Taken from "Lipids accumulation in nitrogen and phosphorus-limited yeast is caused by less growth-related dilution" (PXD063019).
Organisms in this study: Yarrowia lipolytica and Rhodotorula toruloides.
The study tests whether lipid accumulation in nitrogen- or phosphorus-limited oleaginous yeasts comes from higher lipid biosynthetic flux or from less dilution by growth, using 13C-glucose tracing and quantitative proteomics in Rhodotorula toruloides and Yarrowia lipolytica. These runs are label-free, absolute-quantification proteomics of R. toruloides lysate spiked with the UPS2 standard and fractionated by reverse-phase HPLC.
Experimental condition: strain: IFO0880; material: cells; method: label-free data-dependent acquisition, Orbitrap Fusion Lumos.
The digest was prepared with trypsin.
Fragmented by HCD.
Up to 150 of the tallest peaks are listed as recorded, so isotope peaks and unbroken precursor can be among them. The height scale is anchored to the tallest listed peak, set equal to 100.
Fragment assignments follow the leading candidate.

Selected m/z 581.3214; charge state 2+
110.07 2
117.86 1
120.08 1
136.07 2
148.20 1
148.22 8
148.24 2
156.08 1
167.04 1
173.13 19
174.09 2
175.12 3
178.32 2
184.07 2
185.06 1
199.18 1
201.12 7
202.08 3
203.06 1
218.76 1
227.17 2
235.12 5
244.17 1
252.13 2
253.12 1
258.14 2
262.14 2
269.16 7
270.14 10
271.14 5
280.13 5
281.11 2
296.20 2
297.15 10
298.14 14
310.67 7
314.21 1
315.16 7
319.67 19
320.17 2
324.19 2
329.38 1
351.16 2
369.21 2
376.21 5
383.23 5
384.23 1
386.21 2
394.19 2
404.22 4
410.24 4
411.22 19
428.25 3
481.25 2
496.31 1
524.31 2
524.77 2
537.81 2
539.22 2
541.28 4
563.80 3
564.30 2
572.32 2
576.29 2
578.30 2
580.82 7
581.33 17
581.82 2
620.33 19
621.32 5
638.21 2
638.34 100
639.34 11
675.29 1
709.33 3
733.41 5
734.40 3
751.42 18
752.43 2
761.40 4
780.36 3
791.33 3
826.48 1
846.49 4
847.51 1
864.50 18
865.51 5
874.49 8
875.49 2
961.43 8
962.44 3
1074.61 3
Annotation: 175.12: y1 +R, 404.22: y4 +TAG, 541.28: y5 +H, 638.34: y6 +P, 319.67: y6^2, 751.42: y7 +L, 376.21: y7^2, 864.50: y8 +L, 185.06: b2 +N[Ammonia-loss]S, 298.14: b3 +I, 411.22: b4 +L, 524.31: b5 +L, 386.21: y4-18, 262.14: y5-18^2, 620.33: y6-18, 310.67: y6-18^2, 733.41: y7-18, 846.49: y8-18, 167.04: b2-18, 280.13: b3-18, 281.11: b3-17, 394.19: b4-17, 270.14: a3, 383.23: a4, 496.31: a5, 572.32: prec-18^2, 173.13: int SI-28, 199.18: int IL-28, 201.12: int SI, 227.17: int IL, 235.12: int PH, 296.20: int SIL-18, 314.21: int SIL, 110.07: Imm-H, 320.17: y6^2+i, 384.23: a4+i, 639.34: y6+i, 865.51: y8+i
Likeliest peptide: N[Ammonia-loss]SILLPHTAGR
Confidence in the match: 65%
Competing matches: none found
Neutral mass: 1160.628 Da